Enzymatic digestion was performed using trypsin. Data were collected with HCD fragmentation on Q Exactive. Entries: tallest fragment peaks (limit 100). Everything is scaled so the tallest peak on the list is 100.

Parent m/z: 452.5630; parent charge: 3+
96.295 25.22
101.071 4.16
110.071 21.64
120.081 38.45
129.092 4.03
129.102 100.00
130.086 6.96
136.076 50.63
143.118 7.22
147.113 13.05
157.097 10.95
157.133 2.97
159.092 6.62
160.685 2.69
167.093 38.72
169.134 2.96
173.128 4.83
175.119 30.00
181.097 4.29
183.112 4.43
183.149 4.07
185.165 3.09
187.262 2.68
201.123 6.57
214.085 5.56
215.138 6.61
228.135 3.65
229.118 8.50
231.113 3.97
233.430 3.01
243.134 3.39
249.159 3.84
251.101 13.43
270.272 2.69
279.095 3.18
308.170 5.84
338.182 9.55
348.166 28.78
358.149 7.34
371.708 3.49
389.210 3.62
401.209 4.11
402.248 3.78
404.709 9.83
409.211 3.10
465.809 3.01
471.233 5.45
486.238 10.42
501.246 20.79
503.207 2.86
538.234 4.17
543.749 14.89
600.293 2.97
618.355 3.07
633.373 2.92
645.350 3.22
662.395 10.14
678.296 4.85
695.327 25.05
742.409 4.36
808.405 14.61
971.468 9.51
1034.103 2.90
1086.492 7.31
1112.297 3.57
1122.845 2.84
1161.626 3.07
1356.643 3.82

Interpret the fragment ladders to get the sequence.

At charge 3+, a precursor m/z of 452.5630 gives a neutral mass of 1354.667 Da.

Stepping through the y ions from the C-terminus, beginning from water plus a proton (19.018):
y1 175.119: +156.101 = R
y2 338.182: +163.063 = Y
y3 501.246: +163.064 = Y
y4 695.327: +194.081 = H(+57.02)
y5 808.405: +113.078 = L/I
y6 971.468: +163.063 = Y
y7 1086.492: +115.024 = D
From the final y ion to the whole peptide (MH+): 269.18 = a gap that could be L/I + R

Putting the steps together: [gap 269.18]DYLH(cam)YYR. This is not a full sequence. L = Leu or Ile.

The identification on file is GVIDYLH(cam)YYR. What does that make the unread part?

GVI accounts for the 269.18 gap (calc. 269.174).
Its calculated mass is 1354.667 Da, and the precursor gives 1354.667.

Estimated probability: 0.90
Explained peaks: y1 (175.119); y2 (338.182); y3 (501.246); y4 (695.327); y4++ (348.166); y5 (808.405); y5++ (404.709); y6 (971.468); y6++ (486.238); y7 (1086.492); y7++ (543.749); y8++ (600.293); b2 (157.097); y4-NH3 (678.296); a2 (129.102); int. ID-CO (201.123); int. ID (229.118); int. DY-CO (251.101); int. DY (279.095); int. LH(cam) (308.170); int. H(cam)Y (358.149); int. YLH(cam) (471.233); H immonium (110.071); Y immonium (136.076)